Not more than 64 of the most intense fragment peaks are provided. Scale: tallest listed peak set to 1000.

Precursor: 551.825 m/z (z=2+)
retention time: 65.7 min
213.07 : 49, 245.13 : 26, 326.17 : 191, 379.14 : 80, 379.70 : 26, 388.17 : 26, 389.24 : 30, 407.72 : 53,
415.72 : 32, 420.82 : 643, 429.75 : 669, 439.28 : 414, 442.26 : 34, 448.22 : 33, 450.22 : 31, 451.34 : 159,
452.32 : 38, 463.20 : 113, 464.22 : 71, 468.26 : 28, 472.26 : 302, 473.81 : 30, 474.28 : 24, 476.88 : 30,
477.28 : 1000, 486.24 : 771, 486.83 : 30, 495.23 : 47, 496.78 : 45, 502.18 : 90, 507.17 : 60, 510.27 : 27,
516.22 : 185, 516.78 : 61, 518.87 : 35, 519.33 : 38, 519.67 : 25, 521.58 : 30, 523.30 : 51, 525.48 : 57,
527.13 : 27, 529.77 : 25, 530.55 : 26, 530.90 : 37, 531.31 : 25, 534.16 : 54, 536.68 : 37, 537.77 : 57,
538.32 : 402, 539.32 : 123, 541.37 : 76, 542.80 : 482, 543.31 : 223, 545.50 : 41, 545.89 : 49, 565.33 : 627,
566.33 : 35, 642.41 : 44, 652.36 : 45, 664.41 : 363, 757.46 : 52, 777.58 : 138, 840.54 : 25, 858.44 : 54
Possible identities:
  [TMTpro]-HVTDTLL (0.90)
Modifications: a TMTpro tag on the N-terminus | Chemical formula: C43[13C]7H84N10[15N]2O15 | Calculated mass: 1101.6355 Da | Matched intensity: 27% | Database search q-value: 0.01 | Protein match: Vanadium chloroperoxidase (KY5_2585c, A0A291Q7Z3) | Position in protein: 448-454 | Observed mass: 1101.635 Da | Order not shown by the fragments: none
Annotated peaks: 245.13 (y2), 442.26 (b1), 541.37 (b2), 642.41 (b3), 757.46 (b4), 379.14 (b4++), 858.44 (b5), 429.75 (b5++), 486.24 (b6++), 523.30 (b2-H2O), 840.54 (b5-H2O), 542.80 (precursor-H2O++)

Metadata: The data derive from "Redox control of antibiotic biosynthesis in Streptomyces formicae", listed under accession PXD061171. Source organism: Streptomyces formicae. Experimental condition: material: whole-cell biomass; medium: SFM agar; time: 5 days growth. Digest: trypsin. Fragmentation by CID; spectra measured on Orbitrap Eclipse. Fragment masses are of low resolution, good to about 0.5 m/z.